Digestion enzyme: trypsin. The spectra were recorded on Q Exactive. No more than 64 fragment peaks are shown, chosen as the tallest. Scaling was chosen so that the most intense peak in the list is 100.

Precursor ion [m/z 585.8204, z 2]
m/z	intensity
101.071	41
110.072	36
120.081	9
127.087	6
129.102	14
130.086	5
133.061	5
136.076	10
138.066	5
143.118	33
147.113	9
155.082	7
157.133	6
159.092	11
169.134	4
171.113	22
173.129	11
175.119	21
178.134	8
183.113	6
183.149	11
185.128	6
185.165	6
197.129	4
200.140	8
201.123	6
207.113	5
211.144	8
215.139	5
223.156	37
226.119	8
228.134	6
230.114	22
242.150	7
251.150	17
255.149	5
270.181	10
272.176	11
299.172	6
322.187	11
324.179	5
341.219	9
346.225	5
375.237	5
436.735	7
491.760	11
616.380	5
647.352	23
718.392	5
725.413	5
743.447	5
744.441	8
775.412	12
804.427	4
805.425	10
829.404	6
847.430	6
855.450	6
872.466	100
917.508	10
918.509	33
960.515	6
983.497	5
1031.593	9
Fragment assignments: 175.119 (y1), 322.187 (y2), 647.352 (y5), 324.179 (y5(2+)), 718.392 (y6), 775.412 (y7), 872.466 (y8), 436.735 (y8(2+)), 171.113 (b2), 299.172 (b3), 983.497 (y9-NH3), 491.760 (y9-H2O(2+)), 143.118 (a2), 226.119 (internal-PGA), 101.071 (immonium Q), 120.081 (immonium F)
First choice: GLQPGAPVEFR, 99%
Modified residues: none | Chemical formula: C53H83N15O15 | Theoretical neutral mass: 1169.6193 Da | Mass error: +5.9 ppm | Matched intensity: 41% | Bonds covered: 7 of 10 | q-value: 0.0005 | Neutral mass: 1169.626 Da | Order not fixed by the main ion series: G1-L2, P7-E9